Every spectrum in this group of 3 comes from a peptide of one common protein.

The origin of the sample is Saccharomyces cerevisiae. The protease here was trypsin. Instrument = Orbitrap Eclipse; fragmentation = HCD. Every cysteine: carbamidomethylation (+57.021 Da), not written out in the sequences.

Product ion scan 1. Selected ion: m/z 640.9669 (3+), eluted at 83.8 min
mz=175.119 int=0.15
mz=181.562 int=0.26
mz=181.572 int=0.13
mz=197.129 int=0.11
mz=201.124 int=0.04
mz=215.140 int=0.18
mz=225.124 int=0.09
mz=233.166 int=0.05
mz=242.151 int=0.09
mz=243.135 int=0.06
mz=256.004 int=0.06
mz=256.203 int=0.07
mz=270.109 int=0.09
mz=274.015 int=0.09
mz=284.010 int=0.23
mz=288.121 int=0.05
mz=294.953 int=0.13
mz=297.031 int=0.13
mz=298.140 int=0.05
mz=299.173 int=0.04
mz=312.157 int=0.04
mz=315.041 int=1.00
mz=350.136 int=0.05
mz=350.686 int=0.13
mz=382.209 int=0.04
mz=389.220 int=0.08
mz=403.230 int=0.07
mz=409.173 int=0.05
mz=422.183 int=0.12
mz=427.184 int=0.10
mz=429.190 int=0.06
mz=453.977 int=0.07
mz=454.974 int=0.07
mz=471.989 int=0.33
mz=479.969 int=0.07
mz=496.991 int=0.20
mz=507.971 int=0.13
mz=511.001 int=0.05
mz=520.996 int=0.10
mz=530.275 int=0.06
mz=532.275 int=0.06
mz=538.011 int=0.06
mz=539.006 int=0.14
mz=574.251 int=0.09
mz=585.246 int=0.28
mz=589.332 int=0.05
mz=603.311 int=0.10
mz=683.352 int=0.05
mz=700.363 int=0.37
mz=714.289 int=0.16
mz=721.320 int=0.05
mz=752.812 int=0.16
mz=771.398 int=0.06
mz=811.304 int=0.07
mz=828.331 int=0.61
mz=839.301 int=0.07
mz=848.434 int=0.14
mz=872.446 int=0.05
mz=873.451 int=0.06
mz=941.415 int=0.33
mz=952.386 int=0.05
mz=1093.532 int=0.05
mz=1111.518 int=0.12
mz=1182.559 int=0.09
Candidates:
1. ELSDFFAK[+42.0106]INEYCSR (confident)
Fragment annotation:
mz=175.119 int=0.15 = y1
mz=181.562 int=0.26 = unknown
mz=181.572 int=0.13 = unknown
mz=197.129 int=0.11 = unknown
mz=201.124 int=0.04 = unknown
mz=215.140 int=0.18 = a2
mz=225.124 int=0.09 = b2-H2O
mz=233.166 int=0.05 = unknown
mz=242.151 int=0.09 = unknown
mz=243.135 int=0.06 = b2
mz=256.004 int=0.06 = unknown
mz=256.203 int=0.07 = unknown
mz=270.109 int=0.09 = unknown
mz=274.015 int=0.09 = unknown
mz=284.010 int=0.23 = unknown
mz=288.121 int=0.05 = unknown
mz=294.953 int=0.13 = unknown
mz=297.031 int=0.13 = unknown
mz=298.140 int=0.05 = unknown
mz=299.173 int=0.04 = unknown
mz=312.157 int=0.04 = b3-H2O
mz=315.041 int=1.00 = unknown
mz=350.136 int=0.05 = internal-SDF
mz=350.686 int=0.13 = unknown
mz=382.209 int=0.04 = unknown
mz=389.220 int=0.08 = internal-FAK[+42.0106]
mz=403.230 int=0.07 = unknown
mz=409.173 int=0.05 = unknown
mz=422.183 int=0.12 = y3
mz=427.184 int=0.10 = b4-H2O
mz=429.190 int=0.06 = unknown
mz=453.977 int=0.07 = unknown
mz=454.974 int=0.07 = unknown
mz=471.989 int=0.33 = unknown
mz=479.969 int=0.07 = unknown
mz=496.991 int=0.20 = unknown
mz=507.971 int=0.13 = unknown
mz=511.001 int=0.05 = unknown
mz=520.996 int=0.10 = unknown
mz=530.275 int=0.06 = unknown
mz=532.275 int=0.06 = unknown
mz=538.011 int=0.06 = unknown
mz=539.006 int=0.14 = unknown
mz=574.251 int=0.09 = b5-H2O
mz=585.246 int=0.28 = y4
mz=589.332 int=0.05 = unknown
mz=603.311 int=0.10 = unknown
mz=683.352 int=0.05 = unknown
mz=700.363 int=0.37 = unknown
mz=714.289 int=0.16 = y5
mz=721.320 int=0.05 = b6-H2O
mz=752.812 int=0.16 = unknown
mz=771.398 int=0.06 = unknown
mz=811.304 int=0.07 = y6-NH3
mz=828.331 int=0.61 = y6
mz=839.301 int=0.07 = unknown
mz=848.434 int=0.14 = unknown
mz=872.446 int=0.05 = unknown
mz=873.451 int=0.06 = unknown
mz=941.415 int=0.33 = y7
mz=952.386 int=0.05 = unknown
mz=1093.532 int=0.05 = unknown
mz=1111.518 int=0.12 = y8
mz=1182.559 int=0.09 = y9

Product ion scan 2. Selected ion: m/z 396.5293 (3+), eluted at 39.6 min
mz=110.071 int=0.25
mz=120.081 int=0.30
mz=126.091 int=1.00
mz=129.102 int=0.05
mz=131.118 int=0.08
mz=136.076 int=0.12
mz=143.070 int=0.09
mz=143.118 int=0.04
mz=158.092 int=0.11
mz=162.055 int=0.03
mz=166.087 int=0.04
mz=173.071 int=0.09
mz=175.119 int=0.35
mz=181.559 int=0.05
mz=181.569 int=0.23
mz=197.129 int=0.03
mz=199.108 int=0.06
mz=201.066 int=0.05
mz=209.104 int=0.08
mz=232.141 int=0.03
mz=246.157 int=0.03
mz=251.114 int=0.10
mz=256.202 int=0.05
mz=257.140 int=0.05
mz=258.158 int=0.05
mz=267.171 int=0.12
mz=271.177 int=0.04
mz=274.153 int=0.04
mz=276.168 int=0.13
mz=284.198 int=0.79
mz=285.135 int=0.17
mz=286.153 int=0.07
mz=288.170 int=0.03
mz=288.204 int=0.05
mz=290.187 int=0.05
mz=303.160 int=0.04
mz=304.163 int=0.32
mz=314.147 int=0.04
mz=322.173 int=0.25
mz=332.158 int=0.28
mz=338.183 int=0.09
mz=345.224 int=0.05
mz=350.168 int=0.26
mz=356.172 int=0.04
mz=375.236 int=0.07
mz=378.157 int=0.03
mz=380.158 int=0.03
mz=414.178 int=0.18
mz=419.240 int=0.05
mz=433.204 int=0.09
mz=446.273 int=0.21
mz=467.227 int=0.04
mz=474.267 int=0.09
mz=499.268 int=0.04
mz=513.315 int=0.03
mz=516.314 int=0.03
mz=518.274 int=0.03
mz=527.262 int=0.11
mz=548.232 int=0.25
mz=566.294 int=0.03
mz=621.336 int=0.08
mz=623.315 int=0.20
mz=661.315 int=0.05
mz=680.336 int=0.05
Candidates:
1. HFEILDEER (confident)
Fragment annotation:
mz=110.071 int=0.25 = imm(H)
mz=120.081 int=0.30 = imm(F)
mz=126.091 int=1.00 = unknown
mz=129.102 int=0.05 = unknown
mz=131.118 int=0.08 = unknown
mz=136.076 int=0.12 = unknown
mz=143.070 int=0.09 = b2++
mz=143.118 int=0.04 = unknown
mz=158.092 int=0.11 = y1-NH3
mz=162.055 int=0.03 = unknown
mz=166.087 int=0.04 = unknown
mz=173.071 int=0.09 = unknown
mz=175.119 int=0.35 = y1
mz=181.559 int=0.05 = unknown
mz=181.569 int=0.23 = unknown
mz=197.129 int=0.03 = unknown
mz=199.108 int=0.06 = unknown
mz=201.066 int=0.05 = unknown
mz=209.104 int=0.08 = unknown
mz=232.141 int=0.03 = unknown
mz=246.157 int=0.03 = unknown
mz=251.114 int=0.10 = unknown
mz=256.202 int=0.05 = unknown
mz=257.140 int=0.05 = a2
mz=258.158 int=0.05 = unknown
mz=267.171 int=0.12 = unknown
mz=271.177 int=0.04 = unknown
mz=274.153 int=0.04 = unknown
mz=276.168 int=0.13 = unknown
mz=284.198 int=0.79 = unknown
mz=285.135 int=0.17 = b2
mz=286.153 int=0.07 = y2-H2O
mz=288.170 int=0.03 = unknown
mz=288.204 int=0.05 = unknown
mz=290.187 int=0.05 = unknown
mz=303.160 int=0.04 = unknown
mz=304.163 int=0.32 = y2
mz=314.147 int=0.04 = unknown
mz=322.173 int=0.25 = unknown
mz=332.158 int=0.28 = unknown
mz=338.183 int=0.09 = unknown
mz=345.224 int=0.05 = unknown
mz=350.168 int=0.26 = unknown
mz=356.172 int=0.04 = unknown
mz=375.236 int=0.07 = unknown
mz=378.157 int=0.03 = unknown
mz=380.158 int=0.03 = unknown
mz=414.178 int=0.18 = b3
mz=419.240 int=0.05 = unknown
mz=433.204 int=0.09 = y3
mz=446.273 int=0.21 = unknown
mz=467.227 int=0.04 = unknown
mz=474.267 int=0.09 = unknown
mz=499.268 int=0.04 = a4
mz=513.315 int=0.03 = unknown
mz=516.314 int=0.03 = unknown
mz=518.274 int=0.03 = unknown
mz=527.262 int=0.11 = b4
mz=548.232 int=0.25 = y4
mz=566.294 int=0.03 = unknown
mz=621.336 int=0.08 = unknown
mz=623.315 int=0.20 = unknown
mz=661.315 int=0.05 = y5
mz=680.336 int=0.05 = unknown

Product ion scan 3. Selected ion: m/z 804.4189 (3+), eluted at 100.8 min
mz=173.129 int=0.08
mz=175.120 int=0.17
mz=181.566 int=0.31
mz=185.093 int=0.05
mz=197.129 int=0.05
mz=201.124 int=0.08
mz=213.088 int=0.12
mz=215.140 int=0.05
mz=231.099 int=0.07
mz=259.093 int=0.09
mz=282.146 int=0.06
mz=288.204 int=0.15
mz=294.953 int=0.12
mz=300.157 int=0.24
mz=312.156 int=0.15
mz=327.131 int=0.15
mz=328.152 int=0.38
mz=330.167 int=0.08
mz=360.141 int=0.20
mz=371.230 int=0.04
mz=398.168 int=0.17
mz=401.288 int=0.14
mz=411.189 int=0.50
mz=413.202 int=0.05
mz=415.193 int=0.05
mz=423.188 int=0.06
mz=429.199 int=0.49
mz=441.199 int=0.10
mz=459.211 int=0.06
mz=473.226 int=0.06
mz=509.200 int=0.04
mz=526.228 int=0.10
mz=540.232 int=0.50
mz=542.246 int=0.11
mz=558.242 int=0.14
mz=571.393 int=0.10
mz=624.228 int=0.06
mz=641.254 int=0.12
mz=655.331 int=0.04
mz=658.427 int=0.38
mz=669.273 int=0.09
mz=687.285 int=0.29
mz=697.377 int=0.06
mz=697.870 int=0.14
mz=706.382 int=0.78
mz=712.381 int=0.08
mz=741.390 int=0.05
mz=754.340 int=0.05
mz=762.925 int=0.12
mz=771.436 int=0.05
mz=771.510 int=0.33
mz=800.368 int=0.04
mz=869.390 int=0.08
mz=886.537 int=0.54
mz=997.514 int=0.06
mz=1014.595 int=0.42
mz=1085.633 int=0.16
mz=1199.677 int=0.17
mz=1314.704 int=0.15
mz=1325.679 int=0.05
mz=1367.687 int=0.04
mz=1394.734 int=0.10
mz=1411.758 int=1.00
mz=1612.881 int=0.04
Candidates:
1. [+42.0106]-GDLTEELSIPDNAQDLSK[+42.0106]LLR (confident)
Fragment annotation:
mz=173.129 int=0.08 = internal-LS-CO
mz=175.120 int=0.17 = y1
mz=181.566 int=0.31 = unknown
mz=185.093 int=0.05 = internal-PD-CO
mz=197.129 int=0.05 = internal-LT-H2O
mz=201.124 int=0.08 = internal-LS
mz=213.088 int=0.12 = internal-PD
mz=215.140 int=0.05 = internal-LT
mz=231.099 int=0.07 = internal-TE
mz=259.093 int=0.09 = internal-EE
mz=282.146 int=0.06 = unknown
mz=288.204 int=0.15 = y2
mz=294.953 int=0.12 = unknown
mz=300.157 int=0.24 = a3
mz=312.156 int=0.15 = internal-DLT-H2O
mz=327.131 int=0.15 = internal-PDN
mz=328.152 int=0.38 = b3
mz=330.167 int=0.08 = internal-DLT
mz=360.141 int=0.20 = internal-TEE
mz=371.230 int=0.04 = internal-LSK[+42.0106]
mz=398.168 int=0.17 = internal-PDNA
mz=401.288 int=0.14 = y3
mz=411.189 int=0.50 = b4-H2O
mz=413.202 int=0.05 = internal-SIPD
mz=415.193 int=0.05 = unknown
mz=423.188 int=0.06 = unknown
mz=429.199 int=0.49 = b4
mz=441.199 int=0.10 = unknown
mz=459.211 int=0.06 = internal-DLTE
mz=473.226 int=0.06 = internal-LTEE
mz=509.200 int=0.04 = unknown
mz=526.228 int=0.10 = internal-PDNAQ
mz=540.232 int=0.50 = b5-H2O
mz=542.246 int=0.11 = unknown
mz=558.242 int=0.14 = b5
mz=571.393 int=0.10 = y4
mz=624.228 int=0.06 = unknown
mz=641.254 int=0.12 = internal-PDNAQD
mz=655.331 int=0.04 = unknown
mz=658.427 int=0.38 = y5
mz=669.273 int=0.09 = b6-H2O
mz=687.285 int=0.29 = b6
mz=697.377 int=0.06 = y12-H2O++
mz=697.870 int=0.14 = y12-NH3++
mz=706.382 int=0.78 = y12++
mz=712.381 int=0.08 = unknown
mz=741.390 int=0.05 = unknown
mz=754.340 int=0.05 = unknown
mz=762.925 int=0.12 = y13++
mz=771.436 int=0.05 = unknown
mz=771.510 int=0.33 = y6
mz=800.368 int=0.04 = b7
mz=869.390 int=0.08 = b8-H2O
mz=886.537 int=0.54 = y7
mz=997.514 int=0.06 = unknown
mz=1014.595 int=0.42 = y8
mz=1085.633 int=0.16 = y9
mz=1199.677 int=0.17 = y10
mz=1314.704 int=0.15 = y11
mz=1325.679 int=0.05 = unknown
mz=1367.687 int=0.04 = unknown
mz=1394.734 int=0.10 = y12-NH3
mz=1411.758 int=1.00 = y12
mz=1612.881 int=0.04 = unknown

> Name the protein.
Nucleolar pre-ribosomal-associated protein 2 (URB2, P47108).

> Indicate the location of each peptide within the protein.
GDLTEELSIPDNAQDLSKLLR (2-22), ELSDFFAKINEYCSR (375-389), HFEILDEER (547-555).

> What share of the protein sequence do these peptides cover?
Coverage 4% (45/1174 residues).